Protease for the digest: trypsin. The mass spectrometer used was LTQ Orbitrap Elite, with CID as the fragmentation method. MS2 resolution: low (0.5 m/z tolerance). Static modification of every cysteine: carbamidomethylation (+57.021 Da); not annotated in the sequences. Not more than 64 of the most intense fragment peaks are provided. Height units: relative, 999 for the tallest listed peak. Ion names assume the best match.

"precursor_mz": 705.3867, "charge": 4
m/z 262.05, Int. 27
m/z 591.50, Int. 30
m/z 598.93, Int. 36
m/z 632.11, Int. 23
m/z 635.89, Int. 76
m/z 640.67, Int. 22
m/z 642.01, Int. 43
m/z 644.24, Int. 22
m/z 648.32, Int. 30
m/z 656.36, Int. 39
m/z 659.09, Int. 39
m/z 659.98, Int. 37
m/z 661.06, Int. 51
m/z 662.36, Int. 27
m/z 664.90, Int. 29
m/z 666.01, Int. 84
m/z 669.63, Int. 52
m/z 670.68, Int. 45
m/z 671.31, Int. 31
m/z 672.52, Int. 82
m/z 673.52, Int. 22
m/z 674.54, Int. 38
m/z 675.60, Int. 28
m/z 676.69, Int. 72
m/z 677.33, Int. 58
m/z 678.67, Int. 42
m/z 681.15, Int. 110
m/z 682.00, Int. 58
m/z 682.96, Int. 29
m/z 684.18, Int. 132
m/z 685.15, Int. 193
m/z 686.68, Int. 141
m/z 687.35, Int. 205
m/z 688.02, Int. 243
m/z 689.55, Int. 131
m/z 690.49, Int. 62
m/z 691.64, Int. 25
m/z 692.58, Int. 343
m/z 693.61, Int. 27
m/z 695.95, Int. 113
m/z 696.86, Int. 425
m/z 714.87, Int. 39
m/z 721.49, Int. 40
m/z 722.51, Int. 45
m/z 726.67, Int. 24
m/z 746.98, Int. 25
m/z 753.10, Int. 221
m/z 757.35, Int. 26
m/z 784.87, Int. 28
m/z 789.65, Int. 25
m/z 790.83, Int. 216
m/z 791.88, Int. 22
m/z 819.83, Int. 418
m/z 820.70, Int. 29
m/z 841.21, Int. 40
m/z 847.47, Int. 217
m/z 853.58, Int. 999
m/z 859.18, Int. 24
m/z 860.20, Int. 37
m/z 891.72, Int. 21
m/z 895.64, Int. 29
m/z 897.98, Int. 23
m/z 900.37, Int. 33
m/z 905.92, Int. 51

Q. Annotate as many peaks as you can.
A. 895.64 = y8, 753.10 = y20³⁺, 819.83 = y22³⁺, 853.58 = y23³⁺, 262.05 = b2, 684.18 = b12²⁺, 790.83 = y14²⁺ or y21³⁺

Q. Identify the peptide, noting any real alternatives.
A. NM[Oxidation]TSLDFAEITKTTPEKSLLKPLPK
Probability correct: 0.95

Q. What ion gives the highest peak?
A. m/z 853.58 = y23³⁺; the last 23 residues (TSLDFAEITKTTPEKSLLKPLPK), charge 3+.

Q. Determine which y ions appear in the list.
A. y8, y20, y22 and y23.

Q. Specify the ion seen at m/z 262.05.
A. Identity of m/z 262.05: b2 - the first 2 residues (NM), charge 1+.